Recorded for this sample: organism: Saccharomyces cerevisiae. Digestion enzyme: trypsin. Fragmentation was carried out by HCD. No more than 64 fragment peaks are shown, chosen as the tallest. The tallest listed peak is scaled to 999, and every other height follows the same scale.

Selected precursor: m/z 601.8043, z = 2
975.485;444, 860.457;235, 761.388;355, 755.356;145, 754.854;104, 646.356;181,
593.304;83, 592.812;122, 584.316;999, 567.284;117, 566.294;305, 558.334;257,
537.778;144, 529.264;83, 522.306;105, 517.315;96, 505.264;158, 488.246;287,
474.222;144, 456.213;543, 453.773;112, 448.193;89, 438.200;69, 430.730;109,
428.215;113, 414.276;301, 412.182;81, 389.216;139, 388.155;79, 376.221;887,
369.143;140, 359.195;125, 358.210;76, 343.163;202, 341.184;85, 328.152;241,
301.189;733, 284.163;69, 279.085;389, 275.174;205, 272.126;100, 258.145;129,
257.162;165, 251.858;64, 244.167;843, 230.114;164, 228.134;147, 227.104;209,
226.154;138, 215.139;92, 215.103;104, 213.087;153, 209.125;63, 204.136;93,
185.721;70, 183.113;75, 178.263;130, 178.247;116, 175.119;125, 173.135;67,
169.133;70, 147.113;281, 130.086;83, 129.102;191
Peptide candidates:
1) AGVDVDEKGQGK (99%)
Modifications: none
Monoisotopic mass: 1201.5939 Da
Precursor mass error: +0.1 ppm
Backbone bonds with an ion: 10 of 11
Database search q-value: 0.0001
Precursor neutral mass: 1201.594 Da
Fragment assignments: 129.10 -> y1-H2O; 130.09 -> y1-NH3; 147.11 -> y1; 204.14 -> y2; 228.13 -> b3; 272.13 -> GVD internal; 343.16 -> b4; 389.22 -> y4; 430.73 -> y8++; 488.25 -> y9++; 517.32 -> y5; 529.26 -> y10-NH3++; 537.78 -> y10++; 566.29 -> y11++; 592.81 -> prec-H2O++; 593.30 -> prec-NH3++; 646.36 -> y6; 761.39 -> y7; 860.46 -> y8; 975.49 -> y9